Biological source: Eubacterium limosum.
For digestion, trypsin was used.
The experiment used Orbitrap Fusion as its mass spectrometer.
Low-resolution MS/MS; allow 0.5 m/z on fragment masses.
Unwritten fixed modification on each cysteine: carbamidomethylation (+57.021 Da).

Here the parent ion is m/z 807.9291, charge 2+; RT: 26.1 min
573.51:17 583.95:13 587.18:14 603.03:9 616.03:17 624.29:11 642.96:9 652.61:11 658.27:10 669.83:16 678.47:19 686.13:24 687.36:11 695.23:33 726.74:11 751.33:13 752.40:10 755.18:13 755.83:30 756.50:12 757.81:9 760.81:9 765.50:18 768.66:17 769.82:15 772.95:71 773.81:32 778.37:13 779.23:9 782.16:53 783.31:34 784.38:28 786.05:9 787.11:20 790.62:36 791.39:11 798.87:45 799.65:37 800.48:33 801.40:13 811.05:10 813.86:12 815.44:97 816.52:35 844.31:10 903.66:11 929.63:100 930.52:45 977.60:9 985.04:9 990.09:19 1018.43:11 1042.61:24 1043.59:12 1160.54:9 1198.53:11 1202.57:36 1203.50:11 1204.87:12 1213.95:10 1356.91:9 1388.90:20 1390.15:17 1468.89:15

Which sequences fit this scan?
IIGECINPTTNAALK
Match confidence: 0.99
Next best: none found

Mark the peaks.
573.51 b5 | 695.23 y13²⁺ | 798.87 prec-H2O²⁺ | 815.44 y8 | 816.52 y8 isotope | 929.63 y9 | 930.52 y9 isotope | 1042.61 y10 | 1043.59 y10 isotope | 1202.57 y11 | 1203.50 y11 isotope | 1388.90 y13 | 1468.89 b14